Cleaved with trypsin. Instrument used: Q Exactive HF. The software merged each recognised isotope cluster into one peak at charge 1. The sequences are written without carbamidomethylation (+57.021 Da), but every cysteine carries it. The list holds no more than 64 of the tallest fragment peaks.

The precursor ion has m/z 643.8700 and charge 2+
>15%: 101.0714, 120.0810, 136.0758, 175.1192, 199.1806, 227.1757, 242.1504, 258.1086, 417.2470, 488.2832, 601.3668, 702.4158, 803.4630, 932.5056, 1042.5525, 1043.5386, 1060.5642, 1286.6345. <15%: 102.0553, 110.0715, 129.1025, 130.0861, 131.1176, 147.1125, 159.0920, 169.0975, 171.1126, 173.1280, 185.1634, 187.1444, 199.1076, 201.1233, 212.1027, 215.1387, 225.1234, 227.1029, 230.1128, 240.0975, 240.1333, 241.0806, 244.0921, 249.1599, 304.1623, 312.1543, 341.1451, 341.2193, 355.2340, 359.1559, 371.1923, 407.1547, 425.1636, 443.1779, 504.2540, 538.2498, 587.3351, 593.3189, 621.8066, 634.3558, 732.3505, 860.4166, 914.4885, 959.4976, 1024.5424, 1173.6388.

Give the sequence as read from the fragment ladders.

Precursor m/z 643.8700 at 2+ works out to 1285.725 Da neutral mass.

y series, read from the C-terminus, beginning at water plus a proton (19.018):
y1 175.1192: +156.1014 = R
y2 304.1623: +129.0431 = E
y3 417.2470: +113.0847 = L/I
y4 488.2832: +71.0362 = A
y5 601.3668: +113.0836 = L/I
y6 702.4158: +101.0490 = T
y7 803.4630: +101.0472 = T
y8 932.5056: +129.0426 = E
y9 1060.5642: +128.0586 = Q
y10 1173.6388: +113.0746 = L/I
What is left from the last y ion to MH+: 113.09 = L/I

Take a proton (1.007) as the start and read the b series from the N-terminus:
b2 227.1757: +226.1684 = perhaps L/I + L/I
b3 355.2340: +128.0583 = Q

Match = ILQETTIALER, mass (calc.) = 1285.724 Da. The ladders do not distinguish L from I.

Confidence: confident, 99%
Annotated peaks: 175.1192 [y1 +R], 304.1623 [y2 +E], 417.2470 [y3 +L], 488.2832 [y4 +A], 601.3668 [y5 +I], 702.4158 [y6 +T], 803.4630 [y7 +T], 932.5056 [y8 +E], 1060.5642 [y9 +Q], 1173.6388 [y10 +L], 227.1757 [b2 +IL], 355.2340 [b3 +Q], 914.4885 [y8-H2O], 1042.5525 [y9-H2O], 1043.5386 [y9-NH3], 199.1806 [a2], 187.1444 [int. TI-CO], 215.1387 [int. TI], 230.1128 [int. QE-CO], 240.0975 [int. QE-H2O], 242.1504 [int. LQ], 258.1086 [int. QE], 341.1451 [int. QET-H2O], 359.1559 [int. QET], 371.1923 [int. LQE], 101.0714 [Q immonium], 102.0553 [E immonium]